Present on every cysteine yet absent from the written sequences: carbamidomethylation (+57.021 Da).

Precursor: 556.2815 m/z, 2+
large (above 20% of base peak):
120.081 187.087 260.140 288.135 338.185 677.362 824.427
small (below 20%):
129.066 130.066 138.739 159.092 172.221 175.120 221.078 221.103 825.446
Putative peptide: TWFPIEYR
P(correct): 98%
Elemental formula: C55H74N12O13
Calculated monoisotopic mass: 1110.5498 Da
Bonds covered: 4 of 7
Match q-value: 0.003
Order not fixed by the main ion series: T1-W2, P4-E6
Peak labels: 120.081 is imm(F), 677.362 is y5, 260.140 is a2, 288.135 is b2, 824.427 is y6, 338.185 is y2, 175.120 is y1, 159.092 is imm(W)

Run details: Protein cleavage by trypsin. The mass spectrometer used for acquisition was Orbitrap Fusion. Fragments with a clear isotope pattern were recalculated as singly charged ions.